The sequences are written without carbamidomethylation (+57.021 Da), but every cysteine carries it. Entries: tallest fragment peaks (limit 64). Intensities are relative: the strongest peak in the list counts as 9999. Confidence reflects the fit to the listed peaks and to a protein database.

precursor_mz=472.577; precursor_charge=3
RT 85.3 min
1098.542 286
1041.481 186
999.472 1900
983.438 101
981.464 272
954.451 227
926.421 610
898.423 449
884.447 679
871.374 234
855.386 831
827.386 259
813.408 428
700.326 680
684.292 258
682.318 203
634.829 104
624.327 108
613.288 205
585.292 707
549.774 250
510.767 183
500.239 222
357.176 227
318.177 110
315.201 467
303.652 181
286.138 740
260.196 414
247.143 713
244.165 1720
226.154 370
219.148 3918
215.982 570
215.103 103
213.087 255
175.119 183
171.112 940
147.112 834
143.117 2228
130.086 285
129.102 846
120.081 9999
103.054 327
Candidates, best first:
- FVAVDALSFEAPK + a sodium ion in place of a proton (+21.982 Da) (site open)	90%
Organism: Streptococcus mutans
Peak annotations:
1098.542 286 <y10>
1041.481 186 <unassigned>
999.472 1900 <y9>
983.438 101 <unassigned>
981.464 272 <y9-H2O>
954.451 227 <unassigned>
926.421 610 <unassigned>
898.423 449 <unassigned>
884.447 679 <y8>
871.374 234 <unassigned>
855.386 831 <unassigned>
827.386 259 <unassigned>
813.408 428 <y7>
700.326 680 <y6>
684.292 258 <unassigned>
682.318 203 <y6-H2O>
634.829 104 <y12++>
624.327 108 <unassigned>
613.288 205 <y5>
585.292 707 <y11++>
549.774 250 <y10++>
510.767 183 <unassigned>
500.239 222 <y9++>
357.176 227 <internal-AVDA>
318.177 110 <b3>
315.201 467 <y3>
303.652 181 <unassigned>
286.138 740 <internal-AVD>
260.196 414 <unassigned>
247.143 713 <b2>
244.165 1720 <y2>
226.154 370 <y2-H2O>
219.148 3918 <a2>
215.982 570 <unassigned>
215.103 103 <internal-VD>
213.087 255 <unassigned>
175.119 183 <unassigned>
171.112 940 <internal-VA>
147.112 834 <y1>
143.117 2228 <internal-VA-CO>
130.086 285 <y1-NH3>
129.102 846 <y1-H2O>
120.081 9999 <imm F>
103.054 327 <unassigned>

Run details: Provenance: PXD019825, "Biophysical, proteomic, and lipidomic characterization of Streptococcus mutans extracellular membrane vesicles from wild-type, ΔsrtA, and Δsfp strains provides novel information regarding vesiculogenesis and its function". In terms of species, the sample is from Streptococcus mutans serotype C. Sample conditions: material: cytoplasmic membrane; medium: Terleckyj defined medium; genotype: srtA deletion. Digestion enzyme: trypsin. Instrument | Q Exactive HF.